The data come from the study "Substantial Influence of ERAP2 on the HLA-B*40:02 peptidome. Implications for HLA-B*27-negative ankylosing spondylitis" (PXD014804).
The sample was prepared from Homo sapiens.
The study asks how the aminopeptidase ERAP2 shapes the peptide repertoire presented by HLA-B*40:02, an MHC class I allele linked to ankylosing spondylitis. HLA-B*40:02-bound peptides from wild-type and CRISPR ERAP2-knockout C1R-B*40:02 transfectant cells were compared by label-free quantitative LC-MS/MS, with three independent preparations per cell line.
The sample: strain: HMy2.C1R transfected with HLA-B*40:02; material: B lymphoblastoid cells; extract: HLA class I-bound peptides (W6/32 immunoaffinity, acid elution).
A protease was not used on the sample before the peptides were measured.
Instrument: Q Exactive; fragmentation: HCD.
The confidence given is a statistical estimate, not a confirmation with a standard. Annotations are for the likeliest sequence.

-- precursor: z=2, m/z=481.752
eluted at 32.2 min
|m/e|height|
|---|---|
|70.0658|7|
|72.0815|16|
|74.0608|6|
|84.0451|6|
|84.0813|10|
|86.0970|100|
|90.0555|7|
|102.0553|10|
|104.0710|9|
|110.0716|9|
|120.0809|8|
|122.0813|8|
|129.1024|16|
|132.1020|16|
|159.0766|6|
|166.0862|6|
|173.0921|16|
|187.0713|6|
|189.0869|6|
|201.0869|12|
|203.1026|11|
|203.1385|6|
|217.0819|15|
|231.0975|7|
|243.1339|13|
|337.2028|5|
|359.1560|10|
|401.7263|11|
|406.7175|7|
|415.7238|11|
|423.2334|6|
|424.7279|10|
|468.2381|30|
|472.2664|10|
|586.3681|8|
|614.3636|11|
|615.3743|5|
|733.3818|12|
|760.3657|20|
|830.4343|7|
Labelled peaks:
84.0451	E-H2O immonium
84.0813	K-NH3 immonium
86.0970	L/I immonium
90.0555	y1
102.0553	E immonium
173.0921	a2
201.0869	b2
203.1385	y2
615.3743	y6
760.3657	b7
Assignment: AEM[+15.9949]NGKLIA
Est. probability: 85%
Modifications: oxidation on M3; Explained intensity: 39%; Bond coverage: 4 of 8; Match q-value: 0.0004; Observed mass: 961.489 Da; Order not fixed by the main ion series: A1-E2, N4-L7